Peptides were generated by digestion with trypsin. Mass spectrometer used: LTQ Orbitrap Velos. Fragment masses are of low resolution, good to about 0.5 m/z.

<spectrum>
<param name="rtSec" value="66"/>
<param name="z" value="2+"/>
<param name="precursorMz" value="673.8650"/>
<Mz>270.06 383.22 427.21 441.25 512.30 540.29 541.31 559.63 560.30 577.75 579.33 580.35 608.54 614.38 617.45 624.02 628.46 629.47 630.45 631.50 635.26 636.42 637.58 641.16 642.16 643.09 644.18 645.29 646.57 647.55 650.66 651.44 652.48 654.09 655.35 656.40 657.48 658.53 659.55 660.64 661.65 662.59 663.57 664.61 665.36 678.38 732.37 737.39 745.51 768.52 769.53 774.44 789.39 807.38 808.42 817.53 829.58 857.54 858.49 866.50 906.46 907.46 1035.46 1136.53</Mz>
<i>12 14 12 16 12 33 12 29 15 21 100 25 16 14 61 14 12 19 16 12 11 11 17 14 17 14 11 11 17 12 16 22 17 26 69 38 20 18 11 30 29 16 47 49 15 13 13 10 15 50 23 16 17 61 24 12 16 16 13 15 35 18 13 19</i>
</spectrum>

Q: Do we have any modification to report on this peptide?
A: No reportable modification.

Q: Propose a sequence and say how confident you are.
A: {"LPTEVEVPVIGGH": "99%"}

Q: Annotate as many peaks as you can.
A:
* 270.06 = y3
* 383.22 = y4
* 441.25 = b4
* 512.30 = a5
* 540.29 = b5
* 541.31 = b5 isotope
* 579.33 = y6
* 580.35 = y6 isotope
* 617.45 = y12++
* 664.61 = parent-H2O++
* 678.38 = y7
* 768.52 = b7
* 769.53 = b7 isotope
* 789.39 = y8-H2O
* 807.38 = y8
* 808.42 = y8 isotope
* 906.46 = y9
* 907.46 = y9 isotope
* 1035.46 = y10
* 1136.53 = y11